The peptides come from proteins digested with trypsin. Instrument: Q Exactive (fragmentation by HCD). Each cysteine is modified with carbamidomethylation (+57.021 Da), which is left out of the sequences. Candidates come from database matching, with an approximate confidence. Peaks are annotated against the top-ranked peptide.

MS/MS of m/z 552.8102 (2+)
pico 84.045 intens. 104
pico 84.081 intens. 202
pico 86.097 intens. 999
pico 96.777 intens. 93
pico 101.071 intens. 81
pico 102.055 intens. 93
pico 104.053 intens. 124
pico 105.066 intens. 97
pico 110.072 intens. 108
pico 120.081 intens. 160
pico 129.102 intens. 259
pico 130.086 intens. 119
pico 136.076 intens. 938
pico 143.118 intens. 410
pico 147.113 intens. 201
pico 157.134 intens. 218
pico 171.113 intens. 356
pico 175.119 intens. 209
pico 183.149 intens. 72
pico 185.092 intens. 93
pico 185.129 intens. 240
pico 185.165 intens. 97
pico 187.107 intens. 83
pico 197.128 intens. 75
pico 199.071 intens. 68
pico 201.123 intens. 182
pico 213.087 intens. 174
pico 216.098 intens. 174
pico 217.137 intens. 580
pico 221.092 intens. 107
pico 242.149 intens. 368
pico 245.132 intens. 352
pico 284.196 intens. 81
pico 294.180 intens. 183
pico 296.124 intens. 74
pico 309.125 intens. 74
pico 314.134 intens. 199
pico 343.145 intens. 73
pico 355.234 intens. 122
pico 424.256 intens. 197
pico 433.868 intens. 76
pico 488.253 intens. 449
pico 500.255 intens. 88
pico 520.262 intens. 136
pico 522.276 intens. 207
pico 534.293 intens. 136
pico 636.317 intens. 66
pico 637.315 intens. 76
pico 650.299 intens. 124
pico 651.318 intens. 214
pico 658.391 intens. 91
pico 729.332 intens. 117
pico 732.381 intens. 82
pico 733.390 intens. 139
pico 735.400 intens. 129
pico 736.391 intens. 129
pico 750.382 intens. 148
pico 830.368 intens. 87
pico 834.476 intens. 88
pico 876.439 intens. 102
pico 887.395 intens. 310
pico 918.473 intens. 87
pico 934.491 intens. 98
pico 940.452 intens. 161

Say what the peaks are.
147.113  y1
488.253  y4
651.318  y5
750.382  y6
171.113  b2
242.149  b3
355.234  b4
129.102  y1-H2O
130.086  y1-NH3
424.256  y4-CH4SO
143.118  a2
284.196  internal VAL
84.081  immonium K-NH3
86.097  immonium L/I
104.053  immonium M
136.076  immonium Y

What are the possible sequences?
AVALVYPPM[Oxidation]K - firm

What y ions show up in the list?
y1, y4, y5 and y6.

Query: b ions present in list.
b2, b3 and b4.

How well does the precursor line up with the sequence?
The calculated m/z is 552.8097, so the error is +0.9 ppm.

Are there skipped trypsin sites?
Zero missed sites.